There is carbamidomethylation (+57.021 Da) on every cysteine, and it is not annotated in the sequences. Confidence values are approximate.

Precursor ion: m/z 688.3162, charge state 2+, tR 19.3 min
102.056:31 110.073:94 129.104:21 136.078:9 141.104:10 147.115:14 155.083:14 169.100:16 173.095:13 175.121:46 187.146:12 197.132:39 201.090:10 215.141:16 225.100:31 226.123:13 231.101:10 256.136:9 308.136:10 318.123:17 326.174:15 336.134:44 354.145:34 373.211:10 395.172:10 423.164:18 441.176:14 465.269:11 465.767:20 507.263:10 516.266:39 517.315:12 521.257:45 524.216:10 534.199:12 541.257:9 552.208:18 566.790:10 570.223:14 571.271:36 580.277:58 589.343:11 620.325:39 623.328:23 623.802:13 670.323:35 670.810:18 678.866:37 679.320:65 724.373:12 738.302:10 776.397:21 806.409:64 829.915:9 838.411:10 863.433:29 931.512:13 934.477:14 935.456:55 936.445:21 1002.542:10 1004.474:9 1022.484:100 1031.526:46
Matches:
- ESHSEWVSCVR (confidence 0.99)
PTMs: only the fixed ones; Elemental formula: C57H86N18O20S; Calculated mass: 1374.5986 Da; Bonds covered: 7 of 10; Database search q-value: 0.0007; Peptide ends: one end was not made by the enzyme; Order taken from the database: E1-S2, S8-V10
Fragment ions: 102.056 a1; 110.073 Imm-H; 175.121 y1; 225.100 internal SH; 336.134 b3-H2O; 354.145 b3; 423.164 b4-H2O; 441.176 b4; 521.257 y4; 552.208 b5-H2O; 570.223 b5; 571.271 y9-H2O^2+; 580.277 y9^2+; 620.325 y5; 806.409 y6; 935.456 y7; 1004.474 y8-H2O; 1022.484 y8

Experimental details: The sample material stems from Homo sapiens. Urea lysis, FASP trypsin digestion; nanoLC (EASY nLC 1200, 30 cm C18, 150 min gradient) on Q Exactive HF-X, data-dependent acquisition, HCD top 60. Sample conditions: strain: HK-2; material: cells. Enzyme: trypsin. Spectra were acquired by HCD fragmentation.